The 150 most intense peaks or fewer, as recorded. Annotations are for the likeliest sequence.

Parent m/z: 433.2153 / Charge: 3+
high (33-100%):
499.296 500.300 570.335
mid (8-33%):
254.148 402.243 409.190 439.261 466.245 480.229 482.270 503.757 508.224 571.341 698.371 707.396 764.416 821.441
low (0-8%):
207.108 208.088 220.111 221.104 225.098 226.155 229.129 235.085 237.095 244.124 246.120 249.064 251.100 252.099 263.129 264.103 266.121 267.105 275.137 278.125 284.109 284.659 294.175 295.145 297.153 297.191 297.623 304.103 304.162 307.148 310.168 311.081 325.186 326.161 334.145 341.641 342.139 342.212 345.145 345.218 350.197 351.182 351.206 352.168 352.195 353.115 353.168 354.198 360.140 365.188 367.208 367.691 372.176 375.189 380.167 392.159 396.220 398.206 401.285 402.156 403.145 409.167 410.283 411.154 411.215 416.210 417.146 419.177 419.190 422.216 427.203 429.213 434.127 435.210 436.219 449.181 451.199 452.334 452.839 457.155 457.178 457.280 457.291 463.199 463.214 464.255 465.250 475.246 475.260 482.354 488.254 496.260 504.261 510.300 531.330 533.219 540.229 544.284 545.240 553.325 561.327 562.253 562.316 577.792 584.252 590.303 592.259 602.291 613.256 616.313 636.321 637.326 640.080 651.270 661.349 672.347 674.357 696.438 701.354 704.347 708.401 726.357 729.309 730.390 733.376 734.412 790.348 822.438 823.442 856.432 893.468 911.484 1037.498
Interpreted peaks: 345.218 is y3+ +VAR; 402.243 is y4+ +G; 499.296 is y5+ +P; 570.335 is y6+ +A; 707.396 is y7+ +H; 354.198 is y7++; 764.416 is y8+ +G; 821.441 is y9+ +G; 411.215 is y9++; 475.246 is y11++ +GA; 503.757 is y12++ +G; 229.129 is y2-NH3+; 482.270 is y5-NH3+; 254.148 is internal-PGV; 266.121 is internal-GHA; 325.186 is internal-APGV; 500.300 is y5+ 13C; 504.261 is y12++ 13C; 571.341 is y6+ 13C; 708.401 is y7+ 13C; 822.438 is y9+ 13C; 823.442 is y9+ 13C2
Candidate sequences:
#1 GSFGGAGGHAPGVAR (99%)
Modified residues: none; Formula: C55H84N20O17; Calculated monoisotopic mass: 1296.6323 Da; Share of listed intensity explained: 44%; Bond coverage: 9 of 14; Protein match: Heterogeneous nuclear ribonucleoprotein M (Hnrnpm, Q9D0E1); Species: Mus musculus; Observed mass: 1296.624 Da; Cleavage: one end was not made by the enzyme

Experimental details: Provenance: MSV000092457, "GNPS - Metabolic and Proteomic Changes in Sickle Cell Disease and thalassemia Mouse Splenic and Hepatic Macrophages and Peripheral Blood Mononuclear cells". Sample origin: Mus musculus. Experimental condition: material: spleen macrophages; health: beta-thalassemia; genotype: Hbbth3/+ (heterozygous beta1/beta2 globin deletion). The proteins underwent trypsin digestion. Note that the instrument was timsTOF Pro 2.